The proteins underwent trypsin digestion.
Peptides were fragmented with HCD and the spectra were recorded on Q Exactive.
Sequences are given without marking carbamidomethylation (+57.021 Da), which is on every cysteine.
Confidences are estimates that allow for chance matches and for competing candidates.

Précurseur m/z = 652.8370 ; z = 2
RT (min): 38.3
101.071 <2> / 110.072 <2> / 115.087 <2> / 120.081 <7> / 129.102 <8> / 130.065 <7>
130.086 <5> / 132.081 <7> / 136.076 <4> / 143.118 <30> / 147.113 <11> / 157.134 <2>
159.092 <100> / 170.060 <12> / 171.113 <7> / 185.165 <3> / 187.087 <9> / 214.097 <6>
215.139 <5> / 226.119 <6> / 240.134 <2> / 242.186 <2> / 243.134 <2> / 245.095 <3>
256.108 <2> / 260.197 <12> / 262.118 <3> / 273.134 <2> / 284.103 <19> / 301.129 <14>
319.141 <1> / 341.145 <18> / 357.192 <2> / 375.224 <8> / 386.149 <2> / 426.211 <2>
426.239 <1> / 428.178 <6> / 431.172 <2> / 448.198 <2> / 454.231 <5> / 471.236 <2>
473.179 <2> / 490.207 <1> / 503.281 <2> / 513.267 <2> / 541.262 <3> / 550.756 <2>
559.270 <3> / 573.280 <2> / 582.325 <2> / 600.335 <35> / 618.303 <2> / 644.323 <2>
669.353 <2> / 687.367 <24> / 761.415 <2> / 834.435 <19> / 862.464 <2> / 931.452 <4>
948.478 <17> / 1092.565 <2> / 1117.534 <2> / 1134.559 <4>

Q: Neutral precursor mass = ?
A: Subtract 1.00728 from the m/z and multiply the result by 2: 1303.659 Da.

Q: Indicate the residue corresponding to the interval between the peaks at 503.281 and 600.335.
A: The interval measures 97.054 and matches proline (P), residue mass 97.053.

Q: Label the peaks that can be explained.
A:
101.07 → imm. Q
120.08 → imm. F
129.10 → y1-H2O
130.09 → y1-NH3
143.12 → a2
147.11 → y1
159.09 → imm. W
171.11 → b2
226.12 → internal PQ
242.19 → y2-H2O
260.20 → y2
262.12 → internal NF
273.13 → internal WN-CO
301.13 → internal WN
341.15 → internal PQD
357.19 → b3
375.22 → y3
428.18 → internal SPQD
448.20 → internal WNF
454.23 → internal PQDL
471.24 → b4
503.28 → y4
559.27 → y9-NH3^2
582.33 → y5-H2O
600.34 → y5
618.30 → b5
644.32 → parent-NH3^2
669.35 → y6-H2O
687.37 → y6
834.44 → y7
931.45 → y8-NH3
948.48 → y8
1117.53 → y9-NH3
1134.56 → y9

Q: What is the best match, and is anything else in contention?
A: GIWNFSPQDLK (very strong, 99%)

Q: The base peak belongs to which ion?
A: The ion imm. W accounts for m/z 159.092: the immonium ion of tryptophan.

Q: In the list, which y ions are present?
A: y1, y2, y3, y4, y5, y6, y7, y8 and y9.

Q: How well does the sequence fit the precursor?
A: Theoretical m/z = 652.8353, thus error = +2.6 ppm.

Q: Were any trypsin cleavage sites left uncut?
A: There are none.